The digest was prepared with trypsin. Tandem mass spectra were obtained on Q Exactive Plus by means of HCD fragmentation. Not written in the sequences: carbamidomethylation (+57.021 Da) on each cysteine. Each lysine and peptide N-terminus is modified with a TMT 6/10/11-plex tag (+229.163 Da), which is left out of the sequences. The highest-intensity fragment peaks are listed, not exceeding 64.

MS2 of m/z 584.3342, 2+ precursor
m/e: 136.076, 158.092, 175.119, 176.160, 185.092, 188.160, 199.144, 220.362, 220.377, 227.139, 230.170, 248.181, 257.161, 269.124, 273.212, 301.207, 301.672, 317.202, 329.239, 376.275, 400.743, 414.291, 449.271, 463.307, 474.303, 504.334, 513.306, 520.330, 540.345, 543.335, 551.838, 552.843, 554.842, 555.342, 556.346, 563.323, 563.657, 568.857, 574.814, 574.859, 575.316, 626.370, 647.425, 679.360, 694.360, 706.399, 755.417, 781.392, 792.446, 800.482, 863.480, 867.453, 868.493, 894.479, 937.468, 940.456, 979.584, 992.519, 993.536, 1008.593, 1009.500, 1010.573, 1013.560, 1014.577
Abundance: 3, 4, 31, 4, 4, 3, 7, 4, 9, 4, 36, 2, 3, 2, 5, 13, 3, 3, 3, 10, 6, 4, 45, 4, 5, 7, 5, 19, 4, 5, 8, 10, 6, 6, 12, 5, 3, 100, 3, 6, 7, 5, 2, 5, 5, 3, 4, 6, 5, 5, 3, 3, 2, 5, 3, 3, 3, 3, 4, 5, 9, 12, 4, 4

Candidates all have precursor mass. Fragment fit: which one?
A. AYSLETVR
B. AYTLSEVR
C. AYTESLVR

Answer: C (AYTESLVR). For the b and y ions, the match counts are 5 for A, 5 for B and 8 for C.

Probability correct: 0.95
Peaks accounted for:
- imm. Y, 136.076
- y1-NH3, 158.092
- y1, 175.119
- cleaved tag, 230.170
- y2-NH3, 257.161
- a1, 273.212
- b1, 301.207
- y4, 474.303
- b4, 694.360
- b5, 781.392
- y7, 867.453
- b6, 894.479
- b7, 993.536
Probably co-isolated: SQFSLAER, 2+, precursor 583.82. Ions: y5 575.316, b4 679.360, b5 792.446, b6 863.480, b7 992.519